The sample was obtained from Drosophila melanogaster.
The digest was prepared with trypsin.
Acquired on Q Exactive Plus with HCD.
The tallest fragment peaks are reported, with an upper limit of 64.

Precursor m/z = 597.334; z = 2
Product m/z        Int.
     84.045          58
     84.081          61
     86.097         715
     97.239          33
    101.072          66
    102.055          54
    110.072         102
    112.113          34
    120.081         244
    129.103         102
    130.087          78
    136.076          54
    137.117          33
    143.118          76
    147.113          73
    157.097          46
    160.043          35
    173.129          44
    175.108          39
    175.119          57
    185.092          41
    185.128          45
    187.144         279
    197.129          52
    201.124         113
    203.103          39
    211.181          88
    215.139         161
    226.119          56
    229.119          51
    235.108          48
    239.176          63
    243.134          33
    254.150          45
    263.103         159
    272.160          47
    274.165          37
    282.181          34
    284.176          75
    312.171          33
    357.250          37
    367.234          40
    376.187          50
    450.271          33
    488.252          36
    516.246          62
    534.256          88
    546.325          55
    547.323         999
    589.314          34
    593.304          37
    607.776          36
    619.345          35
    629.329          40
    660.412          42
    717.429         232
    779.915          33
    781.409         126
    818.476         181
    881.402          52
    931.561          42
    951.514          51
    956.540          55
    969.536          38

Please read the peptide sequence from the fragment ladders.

Neutral precursor mass: 1192.653 Da, from m/z 597.334 at charge 2+.

y series, reading in from the C-terminus, initial value water plus a proton (19.018):
y1 185.128: +166.110 = R(+10.01)
y2 282.181: +97.053 = P
y4 450.271: +168.090 = a mass that would fit A + P
y5 547.323: +97.052 = P
y6 660.412: +113.089 = L/I
y7 717.429: +57.017 = G
y8 818.476: +101.047 = T
y9 931.561: +113.085 = L/I
Interval from the last y ion to the full peptide (MH+): 262.10 = a mass that would fit D + F, or M + M

Series: b; read from: N-terminus; start: a proton (1.007):
b2 263.103: +262.096 = a mass that would fit D + F, or M + M
b3 376.187: +113.084 = L/I
b5 534.256: +158.069 = a mass that would fit A + S, or G + T

Putting the steps together: [262.096]LTGLP[168.090]PR(+10). This is not a full sequence. Mass does not tell L from I, so L stands for either.

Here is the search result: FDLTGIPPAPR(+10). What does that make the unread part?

Gap 262.096 -> FD (262.095)
Gap 168.090 -> PA (168.090)
Calculated mass 1192.648 Da; observed 1192.653 Da.

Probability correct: 99%
Identified fragments: 86.097 immonium L/I, 120.081 immonium F, 185.128 y1, 187.144 int(LT-CO), 197.129 int(LT-H2O), 201.124 int(DL-CO), 215.139 int(LT), 229.119 int(DL), 235.108 a2, 254.150 int(LTG-H2O), 263.103 b2, 272.160 int(LTG), 274.165 y5++, 282.181 y2, 376.187 b3, 450.271 y4, 516.246 b5-H2O, 534.256 b5, 547.323 y5, 629.329 b6-H2O, 660.412 y6, 717.429 y7, 818.476 y8, 931.561 y9